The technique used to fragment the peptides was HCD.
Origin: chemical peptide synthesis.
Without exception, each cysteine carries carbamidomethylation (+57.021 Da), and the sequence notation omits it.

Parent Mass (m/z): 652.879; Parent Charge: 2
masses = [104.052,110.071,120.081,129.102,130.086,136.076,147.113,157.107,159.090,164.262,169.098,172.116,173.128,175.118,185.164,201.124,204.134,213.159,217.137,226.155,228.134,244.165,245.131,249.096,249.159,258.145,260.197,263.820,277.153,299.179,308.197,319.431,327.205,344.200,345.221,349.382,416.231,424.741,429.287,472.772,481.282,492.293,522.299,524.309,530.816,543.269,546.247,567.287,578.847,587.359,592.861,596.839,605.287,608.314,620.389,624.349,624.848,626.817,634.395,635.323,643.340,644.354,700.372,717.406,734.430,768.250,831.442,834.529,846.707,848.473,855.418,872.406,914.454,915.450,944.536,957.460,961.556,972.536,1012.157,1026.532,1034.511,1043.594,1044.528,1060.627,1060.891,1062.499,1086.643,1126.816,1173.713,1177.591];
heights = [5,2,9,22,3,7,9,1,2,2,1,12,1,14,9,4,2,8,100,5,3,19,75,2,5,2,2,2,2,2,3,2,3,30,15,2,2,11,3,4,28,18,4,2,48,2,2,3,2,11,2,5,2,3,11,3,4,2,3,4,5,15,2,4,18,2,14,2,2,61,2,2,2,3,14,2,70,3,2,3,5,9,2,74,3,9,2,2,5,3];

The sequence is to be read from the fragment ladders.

Since the precursor at m/z 652.879 has charge 2+, its neutral mass is 1303.743 Da.

y series, C-terminal end first, starting from the mass of water plus a proton (19.018):
y1 175.118: +156.100 = R
y3 345.221: +170.103 = a gap, perhaps A + V, or G + L/I
y4 492.293: +147.072 = F
y5 620.389: +128.096 = K
y6 734.430: +114.041 = N
y7 848.473: +114.043 = N
y8 961.556: +113.083 = L/I
y9 1060.627: +99.071 = V
y10 1173.713: +113.086 = L/I
Gap between the last y ion and the whole peptide (MH+): 131.04 = M

b series read N-terminus first; origin at a proton (1.007):
b2 245.131: +244.124 = a gap, perhaps F + P, or L/I + M
b3 344.200: +99.069 = V

Result: MLVLNNKF[170.103 Da]R, incomplete where a mass is shown. Any L could be I.

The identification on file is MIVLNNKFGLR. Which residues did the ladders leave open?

170.103 = GL (calculated 170.106)
Total: 1303.743 Da calculated, 1303.743 Da from the precursor.

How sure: high
Fragment ions: 104.052 -> Imm-M | 120.081 -> Imm-F | 157.107 -> y1-H2O | 175.118 -> y1 | 185.164 -> int IV-CO | 213.159 -> int IV | 217.137 -> a2 | 228.134 -> int LN | 245.131 -> b2 | 327.205 -> int VLN | 344.200 -> b3 | 345.221 -> y3 | 416.231 -> y7-NH3^2+ | 424.741 -> y7^2+ | 472.772 -> y8-NH3^2+ | 481.282 -> y8^2+ | 492.293 -> y4 | 522.299 -> y9-NH3^2+ | 530.816 -> y9^2+ | 578.847 -> y10-NH3^2+ | 587.359 -> y10^2+ | 620.389 -> y5 | 717.406 -> y6-NH3 | 734.430 -> y6 | 831.442 -> y7-NH3 | 848.473 -> y7 | 944.536 -> y8-NH3 | 961.556 -> y8 | 1043.594 -> y9-NH3 | 1060.627 -> y9 | 1173.713 -> y10